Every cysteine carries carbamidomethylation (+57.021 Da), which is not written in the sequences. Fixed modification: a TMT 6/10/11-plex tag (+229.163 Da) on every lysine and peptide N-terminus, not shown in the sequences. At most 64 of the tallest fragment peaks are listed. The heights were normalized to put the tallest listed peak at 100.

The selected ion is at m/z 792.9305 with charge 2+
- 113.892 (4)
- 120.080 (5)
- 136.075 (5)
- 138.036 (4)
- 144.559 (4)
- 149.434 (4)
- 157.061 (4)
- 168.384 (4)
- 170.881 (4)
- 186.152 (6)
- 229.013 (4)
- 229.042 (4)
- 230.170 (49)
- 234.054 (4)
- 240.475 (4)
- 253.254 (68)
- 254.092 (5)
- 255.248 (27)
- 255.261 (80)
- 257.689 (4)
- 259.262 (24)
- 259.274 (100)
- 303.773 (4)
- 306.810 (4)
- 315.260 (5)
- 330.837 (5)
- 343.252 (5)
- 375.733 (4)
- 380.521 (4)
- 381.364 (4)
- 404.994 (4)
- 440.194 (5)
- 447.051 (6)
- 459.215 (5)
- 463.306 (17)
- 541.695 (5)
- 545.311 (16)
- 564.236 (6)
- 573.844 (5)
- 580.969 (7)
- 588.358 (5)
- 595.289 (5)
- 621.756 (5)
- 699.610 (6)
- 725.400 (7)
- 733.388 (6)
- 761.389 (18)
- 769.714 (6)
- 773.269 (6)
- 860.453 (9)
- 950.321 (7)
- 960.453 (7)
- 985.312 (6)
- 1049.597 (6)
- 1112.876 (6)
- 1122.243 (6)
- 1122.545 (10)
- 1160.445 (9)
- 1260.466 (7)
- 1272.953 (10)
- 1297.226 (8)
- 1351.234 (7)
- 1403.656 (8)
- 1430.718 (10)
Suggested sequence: LSDSEVFDSK
Assignment confidence: 90%
Theoretical neutral mass: 1583.8448 Da
Matched intensity: 21%
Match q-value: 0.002
From protein: Serine/threonine-protein phosphatase (MGAL_10B038442, A0A8B6EP96)
Residues: 26-35
Residues whose order the peaks leave open: S2-D3, S4-E5, F7-D8, S9-K10
Ions assigned:
y2 463.306
y4 725.400
b1 343.252
b3 545.311
b5 761.389
b6 860.453
b8 1122.545
a1 315.260
a5 733.388
Imm-F 120.080
intact tag 230.170

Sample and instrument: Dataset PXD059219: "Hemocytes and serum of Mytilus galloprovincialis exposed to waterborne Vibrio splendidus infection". Source organism: Mytilus galloprovincialis. The sample: run type: fraction series; material: hemocytes; tmt mix: 5 control and 5 Vibrio splendidus infected pools; fraction: high pH fraction 3. Proteolysis was carried out with trypsin. For these measurements the instrument was LTQ Orbitrap Elite.